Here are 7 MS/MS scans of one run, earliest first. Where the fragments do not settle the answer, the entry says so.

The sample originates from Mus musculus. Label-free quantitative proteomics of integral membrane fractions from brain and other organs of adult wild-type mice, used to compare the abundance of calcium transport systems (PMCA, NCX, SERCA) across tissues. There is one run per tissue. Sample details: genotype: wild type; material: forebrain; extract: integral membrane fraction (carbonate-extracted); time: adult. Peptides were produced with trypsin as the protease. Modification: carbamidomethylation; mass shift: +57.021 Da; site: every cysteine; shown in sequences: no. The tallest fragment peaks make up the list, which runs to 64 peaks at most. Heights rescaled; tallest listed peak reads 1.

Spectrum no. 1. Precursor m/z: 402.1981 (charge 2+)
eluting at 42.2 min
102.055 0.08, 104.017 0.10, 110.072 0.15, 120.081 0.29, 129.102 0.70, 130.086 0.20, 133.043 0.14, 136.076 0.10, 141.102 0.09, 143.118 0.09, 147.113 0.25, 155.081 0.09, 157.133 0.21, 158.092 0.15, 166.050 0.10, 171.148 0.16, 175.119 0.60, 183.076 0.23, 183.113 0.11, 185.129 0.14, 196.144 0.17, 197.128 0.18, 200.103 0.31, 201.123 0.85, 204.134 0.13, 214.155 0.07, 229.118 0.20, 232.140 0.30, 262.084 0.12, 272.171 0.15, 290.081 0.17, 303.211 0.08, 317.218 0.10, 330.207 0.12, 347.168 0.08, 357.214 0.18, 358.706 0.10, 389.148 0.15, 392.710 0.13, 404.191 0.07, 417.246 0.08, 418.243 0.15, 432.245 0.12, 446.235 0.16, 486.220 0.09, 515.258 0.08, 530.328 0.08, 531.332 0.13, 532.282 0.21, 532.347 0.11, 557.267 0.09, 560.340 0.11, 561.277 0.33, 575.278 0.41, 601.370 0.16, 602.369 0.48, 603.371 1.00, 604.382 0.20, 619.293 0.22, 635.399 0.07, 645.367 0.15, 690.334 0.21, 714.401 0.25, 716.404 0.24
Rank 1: DLEVDGR
Match probability: 80%
Other contenders: anything else (20%)
Measured neutral mass: 802.382 Da
Peaks accounted for: 201.12 [a2+], 175.12 [y1+], 575.28 [y5+], 232.14 [y2+], 229.12 [b2+], 446.24 [y4+], 158.09 [y1-NH3+], 557.27 [y5-H2O+], 102.06 [Imm-E], 347.17 [y3+]
Likely also present: CEVVALNDRK/3 at m/z 401.88, with 147.11 [y1+], 290.08 [b2+], 303.21 [y2+], 389.15 [b3+], 418.24 [y3+], 532.28 [y4+], 645.37 [y5+], 716.40 [y6+]

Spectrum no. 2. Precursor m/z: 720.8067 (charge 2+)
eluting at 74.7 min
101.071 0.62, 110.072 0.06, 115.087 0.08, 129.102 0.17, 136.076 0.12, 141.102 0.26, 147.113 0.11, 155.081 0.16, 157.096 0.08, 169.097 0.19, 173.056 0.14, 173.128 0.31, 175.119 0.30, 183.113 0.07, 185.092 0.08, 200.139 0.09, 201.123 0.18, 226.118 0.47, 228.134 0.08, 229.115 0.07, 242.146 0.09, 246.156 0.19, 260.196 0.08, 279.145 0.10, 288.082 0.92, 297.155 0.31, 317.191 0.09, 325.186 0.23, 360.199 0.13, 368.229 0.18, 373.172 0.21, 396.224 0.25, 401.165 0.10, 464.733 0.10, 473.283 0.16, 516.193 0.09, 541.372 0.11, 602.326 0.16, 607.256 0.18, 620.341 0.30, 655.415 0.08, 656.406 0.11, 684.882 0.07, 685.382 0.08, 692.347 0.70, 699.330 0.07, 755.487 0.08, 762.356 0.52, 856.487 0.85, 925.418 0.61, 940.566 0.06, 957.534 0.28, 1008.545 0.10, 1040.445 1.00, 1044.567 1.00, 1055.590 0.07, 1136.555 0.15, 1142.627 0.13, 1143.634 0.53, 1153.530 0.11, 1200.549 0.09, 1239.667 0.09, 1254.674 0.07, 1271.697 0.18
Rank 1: unidentified
Measured neutral mass: 1439.599 Da
Several fragments fit a peptide of similar m/z: APQVSTPTLVEAAR/2 at m/z 720.40, with 169.10 [b2+], 175.12 [y1+], 246.16 [y2+], 297.16 [b3+], 317.19 [y3+], 396.22 [b4+], 856.49 [y8+], 957.53 [y9+], 1044.57 [y10+], 1143.63 [y11+], 1271.70 [y12+]

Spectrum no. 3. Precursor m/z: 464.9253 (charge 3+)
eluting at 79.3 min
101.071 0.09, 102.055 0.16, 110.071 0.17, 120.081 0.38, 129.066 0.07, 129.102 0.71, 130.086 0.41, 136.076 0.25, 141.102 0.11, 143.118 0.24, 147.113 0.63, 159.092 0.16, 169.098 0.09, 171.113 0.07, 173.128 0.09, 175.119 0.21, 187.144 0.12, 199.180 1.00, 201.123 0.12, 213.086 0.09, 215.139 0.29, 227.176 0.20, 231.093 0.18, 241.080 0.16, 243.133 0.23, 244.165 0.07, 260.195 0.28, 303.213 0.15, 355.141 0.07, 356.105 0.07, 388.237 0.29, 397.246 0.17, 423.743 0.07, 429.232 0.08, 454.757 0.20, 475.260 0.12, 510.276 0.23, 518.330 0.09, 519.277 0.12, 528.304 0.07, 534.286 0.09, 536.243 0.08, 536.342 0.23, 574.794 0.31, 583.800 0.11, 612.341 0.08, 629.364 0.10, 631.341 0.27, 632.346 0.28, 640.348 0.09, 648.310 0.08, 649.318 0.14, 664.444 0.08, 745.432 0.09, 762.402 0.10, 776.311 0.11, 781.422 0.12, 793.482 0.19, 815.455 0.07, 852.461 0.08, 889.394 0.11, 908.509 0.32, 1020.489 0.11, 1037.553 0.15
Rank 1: no reliable match
Measured neutral mass: 1391.754 Da

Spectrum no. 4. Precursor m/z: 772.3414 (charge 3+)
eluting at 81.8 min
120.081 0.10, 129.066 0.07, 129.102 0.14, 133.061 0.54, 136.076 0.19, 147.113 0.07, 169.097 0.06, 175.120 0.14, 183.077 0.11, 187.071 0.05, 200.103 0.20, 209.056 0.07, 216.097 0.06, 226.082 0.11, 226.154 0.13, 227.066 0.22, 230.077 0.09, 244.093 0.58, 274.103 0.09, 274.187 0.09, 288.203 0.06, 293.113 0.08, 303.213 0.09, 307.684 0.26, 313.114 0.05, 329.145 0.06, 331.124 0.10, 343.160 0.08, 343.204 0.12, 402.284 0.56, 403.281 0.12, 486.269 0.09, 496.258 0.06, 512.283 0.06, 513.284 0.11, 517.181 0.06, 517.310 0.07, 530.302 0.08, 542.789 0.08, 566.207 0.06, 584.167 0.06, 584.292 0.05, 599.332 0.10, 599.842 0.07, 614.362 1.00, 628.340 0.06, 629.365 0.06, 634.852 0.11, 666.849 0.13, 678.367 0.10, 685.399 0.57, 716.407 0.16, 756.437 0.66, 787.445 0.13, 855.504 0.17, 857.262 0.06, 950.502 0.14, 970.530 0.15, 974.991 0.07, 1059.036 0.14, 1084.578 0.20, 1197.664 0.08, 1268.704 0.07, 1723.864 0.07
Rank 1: not identified
Measured neutral mass: 2314.002 Da

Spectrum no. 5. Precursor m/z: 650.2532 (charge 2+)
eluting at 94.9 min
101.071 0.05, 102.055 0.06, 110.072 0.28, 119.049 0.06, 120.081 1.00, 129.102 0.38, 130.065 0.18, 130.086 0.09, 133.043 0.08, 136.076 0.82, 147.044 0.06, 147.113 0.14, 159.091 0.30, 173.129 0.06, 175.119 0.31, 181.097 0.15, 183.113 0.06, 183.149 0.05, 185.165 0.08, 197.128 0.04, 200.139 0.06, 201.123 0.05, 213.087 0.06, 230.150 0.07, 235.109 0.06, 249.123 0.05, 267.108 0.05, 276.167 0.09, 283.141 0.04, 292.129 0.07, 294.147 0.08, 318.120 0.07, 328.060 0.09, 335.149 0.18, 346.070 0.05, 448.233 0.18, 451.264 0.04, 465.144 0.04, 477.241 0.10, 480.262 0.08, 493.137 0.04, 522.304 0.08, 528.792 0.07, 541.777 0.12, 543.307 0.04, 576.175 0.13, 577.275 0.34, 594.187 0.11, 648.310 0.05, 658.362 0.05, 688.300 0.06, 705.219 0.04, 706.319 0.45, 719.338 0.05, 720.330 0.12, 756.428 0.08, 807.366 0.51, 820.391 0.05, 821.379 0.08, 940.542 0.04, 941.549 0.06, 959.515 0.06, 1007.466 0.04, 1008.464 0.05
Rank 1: no confident match
Measured neutral mass: 1298.492 Da

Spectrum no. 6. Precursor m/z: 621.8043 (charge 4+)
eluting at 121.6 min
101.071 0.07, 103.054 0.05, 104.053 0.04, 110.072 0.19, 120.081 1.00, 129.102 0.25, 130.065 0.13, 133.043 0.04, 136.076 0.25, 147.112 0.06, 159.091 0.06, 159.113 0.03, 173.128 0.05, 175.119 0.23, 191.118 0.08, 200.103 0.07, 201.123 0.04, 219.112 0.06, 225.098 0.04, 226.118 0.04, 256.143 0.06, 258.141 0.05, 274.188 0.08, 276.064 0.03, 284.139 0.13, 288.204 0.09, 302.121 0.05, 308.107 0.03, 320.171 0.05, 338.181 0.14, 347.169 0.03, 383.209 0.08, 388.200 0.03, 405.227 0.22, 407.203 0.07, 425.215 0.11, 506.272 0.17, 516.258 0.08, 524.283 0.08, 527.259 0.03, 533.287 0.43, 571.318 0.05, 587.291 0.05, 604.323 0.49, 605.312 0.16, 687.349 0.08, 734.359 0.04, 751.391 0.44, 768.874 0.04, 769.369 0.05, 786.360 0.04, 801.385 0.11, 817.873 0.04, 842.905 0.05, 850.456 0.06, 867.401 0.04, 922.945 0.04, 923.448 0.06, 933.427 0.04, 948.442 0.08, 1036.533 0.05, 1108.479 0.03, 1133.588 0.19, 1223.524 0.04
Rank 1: unidentified
Measured neutral mass: 2483.188 Da

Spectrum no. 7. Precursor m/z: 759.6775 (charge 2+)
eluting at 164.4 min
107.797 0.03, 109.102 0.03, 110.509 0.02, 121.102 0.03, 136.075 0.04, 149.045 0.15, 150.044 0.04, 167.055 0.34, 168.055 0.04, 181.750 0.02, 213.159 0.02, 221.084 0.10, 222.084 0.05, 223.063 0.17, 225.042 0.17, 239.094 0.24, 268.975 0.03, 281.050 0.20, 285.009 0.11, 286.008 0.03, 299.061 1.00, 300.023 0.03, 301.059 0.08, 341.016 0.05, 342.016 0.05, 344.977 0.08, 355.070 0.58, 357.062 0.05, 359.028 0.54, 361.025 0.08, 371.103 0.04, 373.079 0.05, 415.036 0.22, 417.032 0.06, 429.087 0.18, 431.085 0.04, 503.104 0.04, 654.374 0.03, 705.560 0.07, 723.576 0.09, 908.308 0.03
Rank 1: not identified
Measured neutral mass: 1517.340 Da